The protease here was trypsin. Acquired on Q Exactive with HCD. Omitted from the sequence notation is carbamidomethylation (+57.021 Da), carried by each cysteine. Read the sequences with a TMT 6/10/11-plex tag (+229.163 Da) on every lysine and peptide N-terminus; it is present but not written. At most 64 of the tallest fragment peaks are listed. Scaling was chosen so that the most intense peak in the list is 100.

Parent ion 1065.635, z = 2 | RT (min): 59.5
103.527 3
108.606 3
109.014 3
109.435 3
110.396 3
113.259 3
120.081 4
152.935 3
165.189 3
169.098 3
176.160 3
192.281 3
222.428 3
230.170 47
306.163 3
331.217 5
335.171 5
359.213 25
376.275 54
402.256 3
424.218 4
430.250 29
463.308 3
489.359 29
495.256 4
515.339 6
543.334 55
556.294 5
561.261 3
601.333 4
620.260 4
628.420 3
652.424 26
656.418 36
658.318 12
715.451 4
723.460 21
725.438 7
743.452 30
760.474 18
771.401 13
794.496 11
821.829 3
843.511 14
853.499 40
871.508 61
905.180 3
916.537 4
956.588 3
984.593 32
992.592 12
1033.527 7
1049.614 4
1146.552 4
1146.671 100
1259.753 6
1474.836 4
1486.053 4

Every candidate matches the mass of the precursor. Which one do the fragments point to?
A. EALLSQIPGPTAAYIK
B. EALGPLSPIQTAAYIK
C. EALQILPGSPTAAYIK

Which one? A, EALLSQIPGPTAAYIK. b and y ions matched in the spectrum: 17 for A, 8 for B and 9 for C.

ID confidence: 99%
Annotated peaks: 1146.671 [y9], 871.508 [b6], 543.334 [b3], 376.275 [y1], 230.170 [tag ion], 853.499 [b6-H2O], 656.418 [b4], 984.593 [b7], 743.452 [b5], 489.359 [y2], 430.250 [b2], 652.424 [y3], 359.213 [b1], 723.460 [y4], 843.511 [a6], 992.592 [y7], 794.496 [y5], 725.438 [b5-H2O], 515.339 [a3], 1259.753 [y10], 331.217 [a1], 715.451 [a5], 424.218 [int PGPTA], 1049.614 [y8], 495.256 [int PGPTAA], 1474.836 [y12], 628.420 [a4], 402.256 [a2]